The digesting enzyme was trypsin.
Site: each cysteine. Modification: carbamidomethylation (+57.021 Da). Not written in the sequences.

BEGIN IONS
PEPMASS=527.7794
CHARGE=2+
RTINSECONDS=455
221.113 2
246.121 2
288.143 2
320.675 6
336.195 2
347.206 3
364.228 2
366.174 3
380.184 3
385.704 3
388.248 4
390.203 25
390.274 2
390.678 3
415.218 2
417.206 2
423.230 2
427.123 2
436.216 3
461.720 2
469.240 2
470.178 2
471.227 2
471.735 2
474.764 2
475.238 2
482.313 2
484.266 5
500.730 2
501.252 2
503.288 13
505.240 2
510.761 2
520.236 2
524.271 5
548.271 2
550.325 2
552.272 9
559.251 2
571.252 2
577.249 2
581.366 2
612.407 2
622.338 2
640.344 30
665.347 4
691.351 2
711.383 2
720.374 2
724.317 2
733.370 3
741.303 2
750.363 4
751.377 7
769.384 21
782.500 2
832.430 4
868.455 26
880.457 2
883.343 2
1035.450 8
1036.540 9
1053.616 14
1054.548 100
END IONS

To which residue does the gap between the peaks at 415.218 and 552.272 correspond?
Difference 137.054, in line with histidine (H) (residue mass 137.059).

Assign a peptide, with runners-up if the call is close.
SVVEHLGTGR
Reliability: near certain

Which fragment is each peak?
  320.68 y6++
  366.17 VEH internal
  390.20 y4
  415.22 b4
  484.27 y9++
  503.29 y5
  552.27 b5
  622.34 y6-H2O
  640.34 y6
  665.35 b6
  751.38 y7-H2O
  769.38 y7
  868.46 y8
  880.46 b9
  1054.55 prec

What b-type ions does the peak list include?
b4, b5, b6 and b9.

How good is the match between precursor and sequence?
The expected m/z is 527.7856, making the error -11.8 ppm.